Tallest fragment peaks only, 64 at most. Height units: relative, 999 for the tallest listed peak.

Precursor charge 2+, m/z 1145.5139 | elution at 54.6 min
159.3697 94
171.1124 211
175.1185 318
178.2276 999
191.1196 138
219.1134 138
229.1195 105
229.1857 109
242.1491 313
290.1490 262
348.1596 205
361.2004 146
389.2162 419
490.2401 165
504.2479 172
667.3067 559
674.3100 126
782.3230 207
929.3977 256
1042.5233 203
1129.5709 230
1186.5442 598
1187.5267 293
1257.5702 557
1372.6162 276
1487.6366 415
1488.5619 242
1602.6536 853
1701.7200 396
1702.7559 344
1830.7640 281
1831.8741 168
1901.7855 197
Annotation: y14 (1602.6536) | y10 (1186.5442) | y5 (667.3067) | y11 (1257.5702) | b4 (389.2162) | y13 (1487.6366) | y15 (1701.7200) | y1 (175.1185) | b3 (242.1491) | y16 (1830.7640) | y12 (1372.6162) | y2 (290.1490) | y7 (929.3977) | b2 (171.1124) | y6 (782.3230) | b18 (1901.7855) | y4 (504.2479) | int(AF-CO) (191.1196) | int(AF) (219.1134) | int(EV) (229.1195)
Possible identities:
* VAAFAEVDDDAGSLFDYDVDR | high, 99%
Mods: none
Formula: C100H144N24O38
Explained intensity: 67%
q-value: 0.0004
Protein: Uncharacterized protein (I4F81_001160, A0ACC3BKR5)
Residues: 69-89
Order not shown by the fragments: V1-A2, G12-L14

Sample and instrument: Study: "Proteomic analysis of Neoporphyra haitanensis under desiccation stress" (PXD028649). Biological source: Pyropia haitanensis. Sample conditions: material: thalli; treatment: hydrated (control). Enzyme used for proteolysis: trypsin. MS2 spectra: HCD, acquired on Orbitrap Fusion Lumos.